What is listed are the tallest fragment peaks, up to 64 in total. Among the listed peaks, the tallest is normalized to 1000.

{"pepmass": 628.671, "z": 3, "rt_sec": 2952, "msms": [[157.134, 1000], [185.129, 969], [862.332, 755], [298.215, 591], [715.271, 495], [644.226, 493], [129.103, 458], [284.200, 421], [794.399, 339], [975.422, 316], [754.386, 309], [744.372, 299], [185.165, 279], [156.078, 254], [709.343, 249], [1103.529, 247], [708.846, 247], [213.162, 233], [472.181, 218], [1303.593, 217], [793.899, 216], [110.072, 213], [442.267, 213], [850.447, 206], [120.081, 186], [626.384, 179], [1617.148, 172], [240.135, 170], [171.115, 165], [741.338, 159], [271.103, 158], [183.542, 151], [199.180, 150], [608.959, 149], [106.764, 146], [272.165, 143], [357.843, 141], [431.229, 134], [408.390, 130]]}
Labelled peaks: 156.078 y1 | 271.103 y2 | 472.181 y4 | 644.226 y6 | 715.271 y7 | 862.332 y8 | 975.422 y9 | 1103.529 y10 | 1303.593 y12 | 708.846 y13(2+) | 744.372 y14(2+) | 793.899 y15(2+) | 850.447 y16(2+) | 185.129 b2 | 298.215 b3 | 157.134 a2 | 171.115 int(VA) | 185.165 int(LV-28) | 213.162 int(LV) | 284.200 int(LVA) | 442.267 int(LAEK) | 110.072 immonium H | 120.081 immonium F | 709.343 y13(2+) 13C | 794.399 y15(2+) 13C
Sequences that fit:
1. AILVALAEKIFAGDSNDH (prob. 99%)
Modified residues: none
Formula: C84H134N22O27
Explained intensity: 78%
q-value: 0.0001
Neutral mass: 1882.991 Da
Order taken from the database: A1-I2, A7-E8, G13-D14, S15-N16

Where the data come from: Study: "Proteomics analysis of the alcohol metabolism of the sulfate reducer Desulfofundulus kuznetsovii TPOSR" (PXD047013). Material from Desulfofundulus sp. TPOSR was analysed. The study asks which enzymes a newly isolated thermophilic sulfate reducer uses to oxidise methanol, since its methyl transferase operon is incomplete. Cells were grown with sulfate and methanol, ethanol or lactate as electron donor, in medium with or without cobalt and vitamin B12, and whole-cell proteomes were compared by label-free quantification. The sample: strain: TPOSR (DSM 110707); genome: GCF_011393055.1; material: cells; treatment: lactate (20 mM) as electron donor; time: mid-exponential phase. Enzyme: trypsin. How were the spectra acquired? On Orbitrap Exploris 480, using HCD.